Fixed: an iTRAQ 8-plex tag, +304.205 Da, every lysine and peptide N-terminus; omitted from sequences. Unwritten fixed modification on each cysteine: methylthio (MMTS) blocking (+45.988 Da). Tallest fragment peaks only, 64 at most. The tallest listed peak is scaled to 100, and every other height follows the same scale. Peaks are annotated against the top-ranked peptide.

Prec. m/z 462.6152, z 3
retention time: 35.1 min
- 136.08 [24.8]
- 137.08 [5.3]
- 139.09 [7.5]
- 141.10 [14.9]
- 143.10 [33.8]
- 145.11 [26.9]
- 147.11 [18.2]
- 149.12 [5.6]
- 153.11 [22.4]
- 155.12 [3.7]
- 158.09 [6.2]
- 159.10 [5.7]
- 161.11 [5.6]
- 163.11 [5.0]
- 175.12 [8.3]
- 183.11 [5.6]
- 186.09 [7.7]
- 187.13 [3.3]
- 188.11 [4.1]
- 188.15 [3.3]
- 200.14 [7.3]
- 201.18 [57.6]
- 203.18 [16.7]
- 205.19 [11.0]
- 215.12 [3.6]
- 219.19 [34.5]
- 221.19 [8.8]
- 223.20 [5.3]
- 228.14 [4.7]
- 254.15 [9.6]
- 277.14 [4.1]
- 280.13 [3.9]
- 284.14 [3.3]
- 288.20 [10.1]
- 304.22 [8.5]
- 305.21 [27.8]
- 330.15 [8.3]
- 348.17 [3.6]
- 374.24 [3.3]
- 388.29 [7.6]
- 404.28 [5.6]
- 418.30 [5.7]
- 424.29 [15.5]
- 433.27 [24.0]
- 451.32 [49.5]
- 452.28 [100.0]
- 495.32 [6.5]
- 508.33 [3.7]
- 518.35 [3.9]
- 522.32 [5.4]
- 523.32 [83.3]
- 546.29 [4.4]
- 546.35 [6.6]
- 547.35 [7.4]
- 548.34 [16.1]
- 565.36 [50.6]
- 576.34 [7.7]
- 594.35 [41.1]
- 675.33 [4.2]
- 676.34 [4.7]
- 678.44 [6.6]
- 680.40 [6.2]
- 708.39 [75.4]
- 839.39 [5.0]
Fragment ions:
451.32 → y1 +K
565.36 → y2 +N
678.44 → y3 +I
452.28 → b1 +F
523.32 → b2 +A
594.35 → b3 +A
708.39 → b4 +N
547.35 → y2-H2O
548.34 → y2-NH3
576.34 → b3-H2O
424.29 → a1
495.32 → a2
680.40 → a4
186.09 → internal AN
305.21 → cleaved tag
Possible identities:
  FAANINK (confident)
Modified residues: only the fixed ones
Elemental formula: C49[13C]14H104N16[15N]2O16
Precursor error: -3.6 ppm
Share of listed intensity explained: 50%
Bonds covered: 6 of 6
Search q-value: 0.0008
Protein: Aspartate--tRNA ligase, cytoplasmic (DARS1, P14868)
Taxon: Homo sapiens
Observed mass: 1384.824 Da
Order not shown by the fragments: none

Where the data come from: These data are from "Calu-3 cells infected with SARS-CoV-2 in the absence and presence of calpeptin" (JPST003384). The sample originates from Homo sapiens. Experimental condition: strain: Calu-3; material: cells. Digest: trypsin. Run on TripleTOF 5600.